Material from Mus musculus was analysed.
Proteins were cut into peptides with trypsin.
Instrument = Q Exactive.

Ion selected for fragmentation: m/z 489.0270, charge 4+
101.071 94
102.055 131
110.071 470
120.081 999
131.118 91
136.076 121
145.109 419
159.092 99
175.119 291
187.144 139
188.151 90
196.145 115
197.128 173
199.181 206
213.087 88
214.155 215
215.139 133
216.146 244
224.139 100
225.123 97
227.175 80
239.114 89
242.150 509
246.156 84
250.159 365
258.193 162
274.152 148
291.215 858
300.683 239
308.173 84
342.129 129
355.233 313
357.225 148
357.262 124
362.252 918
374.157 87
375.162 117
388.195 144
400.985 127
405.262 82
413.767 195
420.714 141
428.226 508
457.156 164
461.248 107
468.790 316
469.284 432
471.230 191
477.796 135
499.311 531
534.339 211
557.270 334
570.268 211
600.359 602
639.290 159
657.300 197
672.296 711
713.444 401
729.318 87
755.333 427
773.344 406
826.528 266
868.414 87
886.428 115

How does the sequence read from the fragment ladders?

Precursor m/z 489.0270, charge 4+, neutral mass 1952.079 Da.

y series, C-terminal end first, starting from the mass of water plus a proton (19.018):
y1 291.215: +272.197 = K(+144.10)
y2 362.252: +71.037 = A
y3 499.311: +137.059 = H
y4 600.359: +101.048 = T
y5 713.444: +113.085 = L/I
y6 826.528: +113.084 = L/I
How far from the last y ion to MH+? 1126.56 = residues left unassigned

Starting from a proton (1.007), the b series reads from the N-terminus:
b1 216.146: +215.139 = A with the terminal +144.10
b3 428.226: +212.080 = a gap consistent with D + P
b4 557.270: +129.044 = E
b5 672.296: +115.026 = D
b6 773.344: +101.048 = T
b7 886.428: +113.084 = L/I

From b 886.428, y 826.528 and the neutral mass: 241.14 = a gap consistent with L/I + Q

Result: [iTRAQ4plex]-A[212.080]EDTL[241.14]LLTHAK[iTRAQ4plex], incomplete where a mass is shown. Read L as L or I.

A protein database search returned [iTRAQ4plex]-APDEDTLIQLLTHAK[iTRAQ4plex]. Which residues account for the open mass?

Gap 212.080 -> PD (212.080)
Gap 241.14 -> IQ (241.143)
The peptide's calculated mass is 1952.082 Da.

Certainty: 0.99
Labelled peaks: 291.215 (y1), 362.252 (y2), 499.311 (y3), 250.159 (y3 2+), 600.359 (y4), 300.683 (y4 2+), 713.444 (y5), 357.225 (y5 2+), 826.528 (y6), 413.767 (y6 2+), 477.796 (y7 2+), 534.339 (y8 2+), 216.146 (b1), 428.226 (b3), 557.270 (b4), 672.296 (b5), 773.344 (b6), 886.428 (b7), 468.790 (y7-H2O 2+), 469.284 (y7-NH3 2+), 755.333 (b6-H2O), 868.414 (b7-H2O), 188.151 (a1), 187.144 (int. TL-CO), 197.128 (int. TL-H2O), 199.181 (int. LI-CO), 213.087 (int. PD), 214.155 (int. IQ-CO), 215.139 (int. TL), 227.175 (int. LI), 239.114 (int. TH), 242.150 (int. IQ), 342.129 (int. PDE), 355.233 (int. LIQ), 457.156 (int. PDED), 101.071 (imm. Q), 102.055 (imm. E), 110.071 (imm. H), 145.109 (tag ion)